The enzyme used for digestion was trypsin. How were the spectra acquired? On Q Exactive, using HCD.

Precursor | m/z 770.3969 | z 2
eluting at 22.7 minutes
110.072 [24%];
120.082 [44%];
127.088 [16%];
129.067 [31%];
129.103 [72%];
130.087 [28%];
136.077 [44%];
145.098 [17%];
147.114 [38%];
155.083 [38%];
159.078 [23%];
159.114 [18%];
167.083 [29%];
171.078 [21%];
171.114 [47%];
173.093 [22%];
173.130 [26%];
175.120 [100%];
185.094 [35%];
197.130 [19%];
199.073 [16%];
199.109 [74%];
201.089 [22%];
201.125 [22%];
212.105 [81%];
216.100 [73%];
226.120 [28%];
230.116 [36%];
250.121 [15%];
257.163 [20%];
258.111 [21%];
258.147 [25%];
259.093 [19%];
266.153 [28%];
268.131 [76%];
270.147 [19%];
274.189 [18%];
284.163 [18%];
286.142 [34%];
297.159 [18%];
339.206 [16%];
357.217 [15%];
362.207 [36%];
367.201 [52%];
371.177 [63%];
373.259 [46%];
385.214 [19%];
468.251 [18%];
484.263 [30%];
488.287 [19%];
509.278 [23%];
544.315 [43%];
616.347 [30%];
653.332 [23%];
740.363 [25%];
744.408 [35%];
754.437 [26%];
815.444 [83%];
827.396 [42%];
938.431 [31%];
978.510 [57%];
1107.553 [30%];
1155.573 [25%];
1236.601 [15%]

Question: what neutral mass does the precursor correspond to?
The value is 1538.779 Da, the product of (m/z − 1.00728) and 2.

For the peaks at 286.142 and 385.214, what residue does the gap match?
gap=99.072; residue=valine (V); residue mass=99.068

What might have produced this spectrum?
#1 TPSVTVQSSGSFSQK: 0.99

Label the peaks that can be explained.
147.11 y_1 +K | 362.21 y_3 +SQ | 509.28 y_4 +F | 653.33 y_6 +GS | 740.36 y_7 +S | 827.40 y_8 +S | 1155.57 y_11 +TVQ | 199.11 b_2 +TP | 286.14 b_3 +S | 385.21 b_4 +V | 129.10 y_1-H2O | 130.09 y_1-NH3 | 257.16 y_2-H2O | 938.43 y_9-NH3 | 268.13 b_3-H2O | 367.20 b_4-H2O | 468.25 b_5-H2O | 171.11 a_2 | 258.15 a_3 | 357.22 a_4 | 266.15 int PSV-H2O | 284.16 int PSV | 120.08 F immonium
Probably co-isolated: ATGAEEYAQQDVVR (2+, m/z 768.87): 173.09 b_2 | 175.12 y_1 | 230.12 b_3 | 274.19 y_2 | 373.26 y_3 | 488.29 y_4 | 616.35 y_5 | 744.41 y_6 | 815.44 y_7 | 978.51 y_8 | 1107.55 y_9 | 1236.60 y_10